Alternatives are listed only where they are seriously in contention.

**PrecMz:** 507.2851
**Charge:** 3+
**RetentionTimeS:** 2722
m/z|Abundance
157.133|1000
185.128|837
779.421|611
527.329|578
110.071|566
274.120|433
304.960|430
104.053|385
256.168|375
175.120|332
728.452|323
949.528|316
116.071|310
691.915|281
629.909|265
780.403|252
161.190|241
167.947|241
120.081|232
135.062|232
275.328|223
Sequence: LAMAALAVHDAPALR (strong)
Modifications: none | Chemical formula: C67H114N20O18S | Theoretical neutral mass: 1518.8341 Da | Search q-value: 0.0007 | Protein match: Holliday junction branch migration complex subunit RuvA (ruvA, P9WGW3) | Neutral mass: 1518.833 Da | Residues the ladder does not order: L1-A2, M3-L6, A7-V8, H9-D10, A11-L14
Matched peaks: 104.053 (imm. M), 110.071 (imm. H), 157.133 (a2), 175.120 (y1), 185.128 (b2), 256.168 (int(AAL)), 527.329 (y5), 779.421 (y7), 949.528 (y9)

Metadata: The sample under study is from Mycobacterium tuberculosis. Sample conditions: material: cells; medium: Middlebrook 7H9 with OADC; extract: whole-cell lysate, in-gel trypsin digest. The enzyme used for digestion was trypsin. Instrument: Q Exactive.